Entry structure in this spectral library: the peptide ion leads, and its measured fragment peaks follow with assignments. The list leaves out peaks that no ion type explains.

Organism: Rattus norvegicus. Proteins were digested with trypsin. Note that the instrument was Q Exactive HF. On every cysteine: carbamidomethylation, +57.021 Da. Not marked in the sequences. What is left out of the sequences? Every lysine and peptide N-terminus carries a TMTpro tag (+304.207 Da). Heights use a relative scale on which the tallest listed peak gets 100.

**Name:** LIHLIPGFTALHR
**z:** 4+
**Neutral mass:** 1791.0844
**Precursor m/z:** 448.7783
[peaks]
[110.0712,45] [imm H]  [120.0807,48] [imm F]  [145.0972,4] [TA-CO internal]  [155.0815,11] [PG internal]  [156.5925,3] [y2++]  [173.0920,2] [TA internal]
[175.1189,18] [y1]  [213.1346,3] [y3++]  [248.6532,3] [y4++]  [295.1514,6] [y2-NH3]  [302.1500,5] [PGF internal]  [305.2143,2] [tag ion]
[312.1779,17] [y2]  [364.2338,2] [IHL internal]  [390.3033,3] [a1]  [408.2355,2] [y3-NH3]  [418.2984,14] [b1]  [425.2619,24] [y3]
[479.2721,2] [y4-NH3]  [496.2992,29] [y4]  [503.3873,2] [a2]  [531.3825,40] [b2]  [579.3364,3] [y5-H2O]  [597.3464,23] [y5]
[640.4465,5] [a3]  [668.4414,100] [b3]  [744.4147,6] [y6]  [753.5309,6] [a4]  [781.5253,64] [b4]  [783.4245,4] [y7-H2O]
[801.4364,13] [y7]  [866.6146,8] [a5]  [880.4775,6] [y8-H2O]  [894.6092,35] [b5]  [898.4888,14] [y8]  [1048.6835,9] [b7]
Est. probability: 0.99

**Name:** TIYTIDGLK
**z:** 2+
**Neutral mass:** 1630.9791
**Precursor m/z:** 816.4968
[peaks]
[305.2143,8] [tag ion]  [378.2671,3] [a1]  [406.2619,23] [b1]  [451.3197,21] [y1]  [491.3511,4] [a2]  [501.3351,3] [b2-H2O]
[519.3459,19] [b2]  [564.4038,4] [y2]  [621.4253,39] [y3]  [654.4142,4] [a3]  [682.4092,18] [b3]  [736.4524,19] [y4]
[765.4464,5] [b4-H2O]  [783.4567,20] [b4]  [849.5356,10] [y5]  [868.5464,3] [a5]  [878.5300,6] [b5-H2O]  [896.5409,9] [b5]
[950.5840,14] [y6]  [1011.5680,33] [b6]  [1068.5913,14] [b7]  [1113.6477,14] [y7]  [1153.6791,5] [a8]  [1181.6733,11] [b8]
[1226.7308,8] [y8]  [1631.9850,100] [parent]
Est. probability: 0.99

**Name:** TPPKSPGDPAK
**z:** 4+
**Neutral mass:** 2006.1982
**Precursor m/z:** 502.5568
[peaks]
[141.1021,15] [PA-CO internal]  [169.0970,8] [PA internal]  [185.0918,6] [SP internal]  [270.1083,31] [PGD internal]  [305.2142,21] [tag ion]  [357.1401,11] [SPGD internal]
[378.2669,7] [a1]  [406.2618,63] [b1]  [451.3195,64] [y1]  [522.3566,67] [y2]  [617.3970,8] [PKS internal]  [619.4094,100] [y3]
[627.4147,8] [PPK internal]  [714.4464,9] [PPKS internal]  [791.4581,5] [y5]  [886.4957,11] [PKSPGD internal]  [1032.6686,43] [b4]  [1091.7058,13] [a5]
[1101.6906,8] [b5-H2O]  [1119.7008,42] [b5]  [1273.7754,7] [b7]  [1388.8021,30] [b8]
Est. probability: 0.99

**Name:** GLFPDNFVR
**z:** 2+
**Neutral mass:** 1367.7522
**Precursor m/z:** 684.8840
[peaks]
[120.0808,24] [imm F]  [158.0923,4] [y1-NH3]  [175.1189,36] [y1]  [257.1609,7] [y2-NH3]  [305.2143,6] [tag ion]  [327.1299,10] [PDN internal]
[362.2359,9] [b1]  [447.3252,5] [a2]  [474.1987,9] [FPDN internal]  [475.3199,19] [b2]  [518.2719,10] [y4-NH3]  [535.2987,100] [y4]
[573.2666,5] [PDNFV internal]  [594.3932,8] [a3]  [622.3885,43] [b3]  [730.3520,13] [y6-NH3]  [747.3785,21] [y6]  [834.4681,27] [b5]
[877.4200,4] [y7-NH3]  [894.4460,11] [y7]  [948.5107,20] [b6]  [1007.5298,8] [y8]  [1095.5801,8] [b7]
Est. probability: 0.99